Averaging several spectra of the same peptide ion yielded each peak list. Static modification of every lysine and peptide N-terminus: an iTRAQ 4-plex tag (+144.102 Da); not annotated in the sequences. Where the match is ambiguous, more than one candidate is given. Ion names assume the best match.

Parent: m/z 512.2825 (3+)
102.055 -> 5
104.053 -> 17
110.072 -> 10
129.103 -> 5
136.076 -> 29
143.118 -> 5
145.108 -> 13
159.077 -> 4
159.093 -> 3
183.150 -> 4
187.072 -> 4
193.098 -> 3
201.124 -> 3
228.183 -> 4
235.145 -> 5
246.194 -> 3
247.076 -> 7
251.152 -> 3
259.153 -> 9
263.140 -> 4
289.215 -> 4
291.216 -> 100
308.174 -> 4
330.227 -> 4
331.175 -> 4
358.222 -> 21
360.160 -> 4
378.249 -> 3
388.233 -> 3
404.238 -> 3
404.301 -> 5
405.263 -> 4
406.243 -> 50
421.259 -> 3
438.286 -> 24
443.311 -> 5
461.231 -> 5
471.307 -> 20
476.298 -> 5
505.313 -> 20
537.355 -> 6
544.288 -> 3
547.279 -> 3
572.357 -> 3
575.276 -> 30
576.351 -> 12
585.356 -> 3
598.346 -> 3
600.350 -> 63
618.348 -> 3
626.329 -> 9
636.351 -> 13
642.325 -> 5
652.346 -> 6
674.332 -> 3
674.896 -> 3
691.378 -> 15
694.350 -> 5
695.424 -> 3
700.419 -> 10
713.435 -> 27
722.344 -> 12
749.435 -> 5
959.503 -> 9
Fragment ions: 291.22 is y1 +K, 438.29 is y2 +F, 537.36 is y3 +V, 700.42 is y4 +Y, 461.23 is b3 +MAN, 575.28 is b4 +N, 722.34 is b5 +F, 421.26 is y2-NH3, 547.28 is a4, 694.35 is a5, 104.05 is imm M, 136.08 is imm Y, 145.11 is cleaved tag
Match: MANNFIYVFK 0.99
PTMs: only the fixed ones | Elemental formula: C68[13C]6H111N15[15N]2O16S | Calculated monoisotopic mass: 1533.8257 Da | Explained intensity: 38% | Residues the ladder does not order: M1-N3

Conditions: Species sampled: Plasmodium falciparum. Fragmentation used: HCD.